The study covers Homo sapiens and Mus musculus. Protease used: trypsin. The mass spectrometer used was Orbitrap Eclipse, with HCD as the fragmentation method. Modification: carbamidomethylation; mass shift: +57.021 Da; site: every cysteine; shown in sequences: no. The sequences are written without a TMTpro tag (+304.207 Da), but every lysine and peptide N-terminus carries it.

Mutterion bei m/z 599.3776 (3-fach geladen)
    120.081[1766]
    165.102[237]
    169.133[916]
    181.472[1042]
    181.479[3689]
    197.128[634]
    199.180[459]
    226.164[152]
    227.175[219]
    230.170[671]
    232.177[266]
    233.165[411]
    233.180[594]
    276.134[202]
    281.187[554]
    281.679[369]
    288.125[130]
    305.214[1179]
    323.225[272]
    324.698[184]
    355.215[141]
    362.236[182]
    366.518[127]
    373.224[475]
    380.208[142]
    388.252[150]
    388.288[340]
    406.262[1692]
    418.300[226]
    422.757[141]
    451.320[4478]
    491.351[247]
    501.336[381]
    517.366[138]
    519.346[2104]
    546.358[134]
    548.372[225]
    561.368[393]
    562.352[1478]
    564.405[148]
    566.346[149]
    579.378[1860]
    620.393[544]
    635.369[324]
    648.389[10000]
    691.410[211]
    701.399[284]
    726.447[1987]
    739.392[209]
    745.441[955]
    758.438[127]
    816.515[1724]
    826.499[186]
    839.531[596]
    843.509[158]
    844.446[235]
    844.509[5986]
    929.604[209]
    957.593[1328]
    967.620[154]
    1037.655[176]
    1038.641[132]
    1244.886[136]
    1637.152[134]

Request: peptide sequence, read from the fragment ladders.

In neutral form, the 3+ precursor at m/z 599.3776 has a mass of 1795.111 Da.

Stepping through the y ions from the C-terminus, beginning from water plus a proton (19.018):
y1 451.320: +432.302 = K(+304.21)
y2 579.378: +128.058 = Q
y3 726.447: +147.069 = F
y4 839.531: +113.084 = L/I
Step from the last y ion to MH+: 956.59 = an unassigned stretch

The b series is read from the N-terminus and starts from a proton (1.007):
b1 406.262: +405.255 = T with the terminal +304.21
b2 519.346: +113.084 = L/I
b3 648.389: +129.043 = E
b4 745.441: +97.052 = P
b5 844.509: +99.068 = V
b6 957.593: +113.084 = L/I

Assigned peptide TIEPVILFQK, theoretical mass 1795.110 Da. These steps cannot tell L from I.

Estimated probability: 99%
Peaks accounted for:
mz,ion
648.389,b(3)
844.509,b(5)
451.320,y(1)
519.346,b(2)
726.447,y(3)
579.378,y(2)
120.081,immonium F
816.515,a(5)
406.262,b(1)
562.352,y(2)-17
957.593,b(6)
305.214,cleaved tag
745.441,b(4)
169.133,int(PV-28)
197.128,int(PV)
839.531,y(4)
620.393,a(3)
199.180,int(IL-28)
561.368,y(2)-18
501.336,b(2)-18
281.679,y(2)-17^2
491.351,a(2)
227.175,int(IL)
929.604,a(6)
276.134,int(FQ)
826.499,b(5)-18
226.164,y(1)^2
355.215,y(3)-17^2